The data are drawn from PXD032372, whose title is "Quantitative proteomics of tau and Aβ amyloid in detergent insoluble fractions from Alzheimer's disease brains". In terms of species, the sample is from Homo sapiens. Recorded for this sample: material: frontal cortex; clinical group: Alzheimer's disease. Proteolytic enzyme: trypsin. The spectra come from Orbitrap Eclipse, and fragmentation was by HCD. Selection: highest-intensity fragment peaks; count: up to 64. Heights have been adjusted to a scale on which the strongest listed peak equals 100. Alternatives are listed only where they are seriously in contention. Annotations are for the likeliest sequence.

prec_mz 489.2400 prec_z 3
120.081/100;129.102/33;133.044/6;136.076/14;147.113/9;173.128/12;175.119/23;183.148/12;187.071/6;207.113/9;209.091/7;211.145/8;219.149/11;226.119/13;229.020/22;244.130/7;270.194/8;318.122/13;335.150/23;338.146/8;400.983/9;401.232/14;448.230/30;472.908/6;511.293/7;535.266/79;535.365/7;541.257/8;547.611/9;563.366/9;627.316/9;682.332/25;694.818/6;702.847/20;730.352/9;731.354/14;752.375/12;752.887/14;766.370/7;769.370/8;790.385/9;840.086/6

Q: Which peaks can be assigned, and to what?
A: y1 +R at 175.119 | y2 +C(+57.02) at 335.150 | y3 +I at 448.230 | y4 +S at 535.266 | y5 +F at 682.332 | y6 +S at 769.370 | b2 +DK at 244.130 | b5 +PLG at 511.293 | y2-17 at 318.122 | b2-18 at 226.119 | b8-18 at 766.370 | internal PL-28 at 183.148 | internal GE at 187.071 | internal PL at 211.145 | imm F at 120.081 | imm C(cam) at 133.044

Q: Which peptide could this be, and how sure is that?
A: DKPLGEGSFSIC(+57.02)R (confidence 0.99)